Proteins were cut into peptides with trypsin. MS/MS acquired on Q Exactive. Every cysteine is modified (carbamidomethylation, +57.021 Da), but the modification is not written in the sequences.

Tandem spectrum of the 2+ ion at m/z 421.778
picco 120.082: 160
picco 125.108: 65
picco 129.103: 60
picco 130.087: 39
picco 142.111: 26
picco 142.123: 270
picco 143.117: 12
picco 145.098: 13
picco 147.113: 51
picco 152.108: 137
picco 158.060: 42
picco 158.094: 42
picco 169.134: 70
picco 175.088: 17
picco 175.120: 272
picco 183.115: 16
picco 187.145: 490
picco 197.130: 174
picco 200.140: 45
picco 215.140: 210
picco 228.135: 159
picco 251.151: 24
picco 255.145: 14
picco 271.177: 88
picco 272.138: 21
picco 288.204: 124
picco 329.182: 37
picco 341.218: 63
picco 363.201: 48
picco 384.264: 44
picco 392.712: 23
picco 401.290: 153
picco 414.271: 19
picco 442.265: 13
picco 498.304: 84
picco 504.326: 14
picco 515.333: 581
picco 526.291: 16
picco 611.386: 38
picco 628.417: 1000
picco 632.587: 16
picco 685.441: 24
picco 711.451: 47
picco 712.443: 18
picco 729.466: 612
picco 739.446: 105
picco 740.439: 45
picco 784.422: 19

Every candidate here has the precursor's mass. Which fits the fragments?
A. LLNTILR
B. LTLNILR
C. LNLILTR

Best fit: B
Matched b and y ions stand at 6 for A, 8 for B and 4 for C.

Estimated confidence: 99%
Identified fragments: y1+ at 175.12 | y2+ at 288.20 | y3+ at 401.29 | y4+ at 515.33 | y5+ at 628.42 | y6+ at 729.47 | b2+ at 215.14 | b4+ at 442.27 | y1-NH3+ at 158.09 | y2-NH3+ at 271.18 | y3-NH3+ at 384.26 | y4-NH3+ at 498.30 | y5-NH3+ at 611.39 | y6-H2O+ at 711.45 | y6-NH3+ at 712.44 | b2-H2O+ at 197.13 | a2+ at 187.15 | a4+ at 414.27 | LN-CO internal at 200.14 | LN internal at 228.14 | TLN internal at 329.18 | LNI internal at 341.22